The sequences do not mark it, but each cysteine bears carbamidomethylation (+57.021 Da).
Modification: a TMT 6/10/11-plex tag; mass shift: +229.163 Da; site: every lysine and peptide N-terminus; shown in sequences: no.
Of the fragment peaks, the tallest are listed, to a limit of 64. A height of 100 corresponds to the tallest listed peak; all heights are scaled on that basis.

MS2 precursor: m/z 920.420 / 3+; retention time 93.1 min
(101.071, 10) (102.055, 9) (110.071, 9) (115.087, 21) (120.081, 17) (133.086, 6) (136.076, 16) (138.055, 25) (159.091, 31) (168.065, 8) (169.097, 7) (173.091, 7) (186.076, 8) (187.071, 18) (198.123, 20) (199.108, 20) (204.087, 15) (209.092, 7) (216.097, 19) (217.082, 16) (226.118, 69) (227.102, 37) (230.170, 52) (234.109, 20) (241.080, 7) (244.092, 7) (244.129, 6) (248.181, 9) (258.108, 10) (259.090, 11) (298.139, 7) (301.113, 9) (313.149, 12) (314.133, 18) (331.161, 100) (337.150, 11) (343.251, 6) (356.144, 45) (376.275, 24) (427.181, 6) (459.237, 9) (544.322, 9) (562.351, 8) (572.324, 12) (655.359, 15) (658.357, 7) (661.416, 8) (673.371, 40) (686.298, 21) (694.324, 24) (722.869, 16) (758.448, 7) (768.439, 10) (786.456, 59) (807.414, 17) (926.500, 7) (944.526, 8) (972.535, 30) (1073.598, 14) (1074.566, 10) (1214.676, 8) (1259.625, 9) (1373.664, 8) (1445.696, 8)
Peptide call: DNLTLWTADNAGEEGGEAPEEPQS
How sure: 90%
Modifications: only the fixed ones; Elemental formula: C113[13C]4H176N29[15N]O47; Calculated monoisotopic mass: 2758.2409 Da; Share of listed intensity explained: 69%; Bonds covered: 8 of 23; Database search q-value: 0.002
Peak identities: 331.161 (y3); 226.118 (internal PQ); 786.456 (b5); 230.170 (whole tag); 356.144 (internal PEE); 673.371 (b4); 227.102 (internal PE); 159.091 (W immonium); 972.535 (b6); 686.298 (y6); 198.123 (internal PQ-CO); 199.108 (internal PE-CO); 234.109 (y2); 216.097 (y2-H2O); 187.071 (internal AD); 314.133 (y3-NH3); 217.082 (y2-NH3); 655.359 (b4-H2O); 313.149 (y3-H2O); 572.324 (b3); 259.090 (internal EE); 101.071 (Q immonium); 768.439 (b5-H2O); 258.108 (internal AGE); 459.237 (b2); 102.055 (E immonium); 301.113 (internal ADN); 244.092 (internal EGG); 298.139 (internal EAP); 169.097 (internal AP); 241.080 (internal EE-H2O); 209.092 (internal PE-H2O); 173.091 (internal TA); 427.181 (internal EAPE)

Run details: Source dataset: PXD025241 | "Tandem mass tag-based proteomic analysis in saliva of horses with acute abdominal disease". The sample was prepared from Equus caballus. The study asks how the salivary proteome of horses changes with acute abdominal disease, to find possible biomarkers. Saliva from diseased horses and healthy horses was labelled with TMT 6-plex and run in multiplexed sets, each containing a pooled internal standard. Sample conditions: material: saliva; mixed conditions: acute abdominal disease and healthy horses with pooled internal standard. Protease: trypsin. Acquired on Q Exactive Plus.